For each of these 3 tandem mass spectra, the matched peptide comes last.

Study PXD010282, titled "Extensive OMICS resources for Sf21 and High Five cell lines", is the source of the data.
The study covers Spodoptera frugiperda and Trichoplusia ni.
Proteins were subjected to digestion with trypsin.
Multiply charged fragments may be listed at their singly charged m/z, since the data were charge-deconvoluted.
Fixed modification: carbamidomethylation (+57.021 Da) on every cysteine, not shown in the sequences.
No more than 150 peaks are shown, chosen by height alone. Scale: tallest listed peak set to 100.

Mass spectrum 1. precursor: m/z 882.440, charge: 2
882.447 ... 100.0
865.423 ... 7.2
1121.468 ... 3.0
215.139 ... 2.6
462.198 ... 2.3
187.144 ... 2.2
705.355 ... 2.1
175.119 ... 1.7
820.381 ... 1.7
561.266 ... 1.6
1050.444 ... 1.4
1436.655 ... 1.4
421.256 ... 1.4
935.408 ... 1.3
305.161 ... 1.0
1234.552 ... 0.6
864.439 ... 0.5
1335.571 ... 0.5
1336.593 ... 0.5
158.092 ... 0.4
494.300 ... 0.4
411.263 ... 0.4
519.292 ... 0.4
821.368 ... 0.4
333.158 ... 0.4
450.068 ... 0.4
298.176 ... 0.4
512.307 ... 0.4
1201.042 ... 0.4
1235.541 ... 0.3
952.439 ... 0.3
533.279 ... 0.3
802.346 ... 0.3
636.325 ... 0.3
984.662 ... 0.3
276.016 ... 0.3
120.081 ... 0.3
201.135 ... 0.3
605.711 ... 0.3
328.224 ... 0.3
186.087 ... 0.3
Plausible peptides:
#1 TLLTTLADDN(deam)ADDRTK (99%)
Monoisotopic mass: 1762.8585 Da
Matched peaks: [(519.292, "y4"), (705.355, "y6"), (820.381, "y7"), (935.408, "y8"), (1050.444, "y9"), (1121.468, "y10"), (1234.552, "y11"), (1436.655, "y13"), (215.139, "b2"), (328.224, "b3"), (411.263, "b4-H2O"), (512.307, "b5-H2O"), (187.144, "a2")]

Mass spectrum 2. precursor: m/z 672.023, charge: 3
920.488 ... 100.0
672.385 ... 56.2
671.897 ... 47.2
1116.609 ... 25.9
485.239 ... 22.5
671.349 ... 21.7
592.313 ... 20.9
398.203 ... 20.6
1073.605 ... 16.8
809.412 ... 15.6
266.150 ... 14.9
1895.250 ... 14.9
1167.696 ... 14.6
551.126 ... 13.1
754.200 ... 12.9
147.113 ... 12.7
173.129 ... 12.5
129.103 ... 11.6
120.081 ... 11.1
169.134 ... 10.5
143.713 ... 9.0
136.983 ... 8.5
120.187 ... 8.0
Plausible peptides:
#1 SPNVSPINSPVSLQNSLMK picked at isotope +2 (90%)
Monoisotopic mass: 2011.0408 Da; Taxon: Trichoplusia ni
Matched peaks: [(147.113, "y1"), (592.313, "y5"), (920.488, "y8"), (1116.609, "y10"), (398.203, "b4"), (485.239, "b5"), (809.412, "b8"), (129.103, "y1-H2O")]

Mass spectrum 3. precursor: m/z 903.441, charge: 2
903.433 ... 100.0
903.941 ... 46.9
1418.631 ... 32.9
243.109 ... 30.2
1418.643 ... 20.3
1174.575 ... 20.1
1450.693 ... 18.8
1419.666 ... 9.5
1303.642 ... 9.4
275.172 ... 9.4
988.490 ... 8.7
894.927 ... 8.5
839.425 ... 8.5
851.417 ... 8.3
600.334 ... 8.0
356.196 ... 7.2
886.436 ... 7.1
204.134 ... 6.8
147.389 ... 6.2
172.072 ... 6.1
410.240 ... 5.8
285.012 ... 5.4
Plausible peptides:
#1 NGALFESVHGTAPDIAGK + a sodium ion in place of a proton (+21.982 Da) (site open) (90%)
Matched peaks: [(204.134, "y2"), (275.172, "y3"), (851.417, "y9"), (988.490, "y10"), (1174.575, "y12"), (1303.642, "y13"), (1450.693, "y14"), (172.072, "b2"), (243.109, "b3"), (356.196, "b4"), (1418.631, "b14"), (894.927, "parent-NH3^2")]